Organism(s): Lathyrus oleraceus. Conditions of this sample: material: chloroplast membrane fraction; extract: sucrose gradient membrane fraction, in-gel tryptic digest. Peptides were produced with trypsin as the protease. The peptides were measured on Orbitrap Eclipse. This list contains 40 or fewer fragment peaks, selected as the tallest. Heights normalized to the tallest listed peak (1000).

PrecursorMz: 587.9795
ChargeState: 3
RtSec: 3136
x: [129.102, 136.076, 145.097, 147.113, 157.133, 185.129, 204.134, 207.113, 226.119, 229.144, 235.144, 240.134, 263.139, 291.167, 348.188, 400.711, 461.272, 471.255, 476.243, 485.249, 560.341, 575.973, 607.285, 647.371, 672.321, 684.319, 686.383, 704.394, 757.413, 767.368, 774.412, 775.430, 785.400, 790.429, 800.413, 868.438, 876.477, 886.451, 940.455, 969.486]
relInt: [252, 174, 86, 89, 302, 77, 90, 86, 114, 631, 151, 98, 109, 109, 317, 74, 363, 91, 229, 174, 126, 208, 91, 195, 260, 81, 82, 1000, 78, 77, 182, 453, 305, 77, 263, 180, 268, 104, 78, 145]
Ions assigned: y1 +K at 147.11 | y2 +G at 204.13 | y3 +S at 291.17 | y4 +G at 348.19 | y5 +L at 461.27 | y6 +V at 560.34 | y7 +S at 647.37 | y8 +G at 704.39 | y9 +A at 775.43 | y10 +T at 876.48 | b2 +AI at 185.13 | b6 at 672.32 | b7 +L at 785.40 | b8 +T at 886.45 | y1-H2O at 129.10 | y8-H2O at 686.38 | y9-H2O at 757.41 | b8-H2O at 868.44 | b9-H2O at 969.49 | b9-H2O²⁺ at 485.25 | a2 at 157.13
Possible sequences:
  AIEKN(+0.98)DLTTAGSVLGSGK, 95%
Theoretical neutral mass: 1760.9156 Da; Precursor mass error: +0.6 ppm; Explained intensity: 63%; Backbone bonds with an ion: 13 of 17; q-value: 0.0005; Source protein: Maintenance of Photosystem II under High light 2 C-terminal domain-containing protein (KIW84_041312, A0A9D4X9L1); Neutral mass: 1760.917 Da